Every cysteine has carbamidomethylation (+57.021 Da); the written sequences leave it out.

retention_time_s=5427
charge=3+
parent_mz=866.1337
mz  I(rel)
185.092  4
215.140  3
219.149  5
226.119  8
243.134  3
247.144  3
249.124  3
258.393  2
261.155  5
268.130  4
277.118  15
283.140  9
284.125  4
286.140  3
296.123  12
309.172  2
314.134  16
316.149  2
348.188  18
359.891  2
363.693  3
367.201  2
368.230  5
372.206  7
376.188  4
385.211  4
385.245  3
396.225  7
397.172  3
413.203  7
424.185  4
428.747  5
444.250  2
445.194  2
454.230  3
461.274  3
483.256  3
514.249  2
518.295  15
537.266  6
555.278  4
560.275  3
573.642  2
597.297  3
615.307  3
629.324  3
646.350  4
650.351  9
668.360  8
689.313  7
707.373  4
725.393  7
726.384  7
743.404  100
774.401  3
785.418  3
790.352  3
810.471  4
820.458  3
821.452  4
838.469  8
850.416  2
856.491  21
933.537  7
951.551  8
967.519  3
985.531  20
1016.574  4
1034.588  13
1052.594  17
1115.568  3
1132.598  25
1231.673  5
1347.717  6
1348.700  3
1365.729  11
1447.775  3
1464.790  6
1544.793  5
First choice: GPEGTLLGLLTPSEVFELPQGISNK (99%)
Modified residues: none; Chemical formula: C117H190N28O38; Error: -0.1 ppm; Matched intensity: 89%; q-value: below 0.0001; Protein: adenylyl-sulfate kinase (EHI_179080, C4LUW9); Residues: 88-112; Order not shown by the fragments: G1-E3, G4-L6, G8-L9, P12-E14, N24-K25
Peak assignments: internal-PS (185.092), internal-TL (215.140), internal-VF-CO (219.149), internal-PQ (226.119), internal-EL (243.134), internal-VF (247.144), internal-FE-CO (249.124), y(2) (261.155), internal-TPS-H2O (268.130), internal-FE (277.118), internal-PQG (283.140), b(3) (284.125), internal-TPS (286.140), internal-PSE-H2O (296.123), internal-PSE (314.134), internal-SEV (316.149), y(3) (348.188), y(7)-NH3^2+ (363.693), y(7)^2+ (372.206), internal-EVF (376.188), internal-GTLL (385.245), internal-LPQG (396.225), internal-PSEV (413.203), b(5)-H2O (424.185), y(8)^2+ (428.747), y(4)-NH3 (444.250), y(4) (461.274), internal-PQGIS (483.256), y(5) (518.295), b(6)-H2O (537.266), b(6) (555.278), internal-PSEVF (560.275), internal-PQGISN (597.297), y(6)-NH3 (629.324), y(6) (646.350), b(7)-H2O (650.351), b(7) (668.360), internal-PSEVFE (689.313), b(8)-H2O (707.373), y(7)-NH3 (726.384), y(7) (743.404), a(9) (810.471), b(9)-H2O (820.458), b(9) (838.469), y(8) (856.491), b(10)-H2O (933.537), b(10) (951.551), y(9)-H2O (967.519), y(9) (985.531), b(11)-H2O (1034.588), b(11) (1052.594), y(10)-NH3 (1115.568), y(10) (1132.598), y(11) (1231.673), b(14)-H2O (1347.717), b(14) (1365.729), b(15) (1464.790), y(14) (1544.793)

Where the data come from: Species: Entamoeba histolytica HM-1:IMSS. Conditions of this sample: strain: HM-1:IMSS; material: trophozoites; genotype: HA-EhRacM overexpression; treatment: DSP crosslinking; medium: BIS medium; extract: anti-HA co-immunoprecipitation eluate. Digestion protease: trypsin. MS instrument: Orbitrap Fusion Lumos.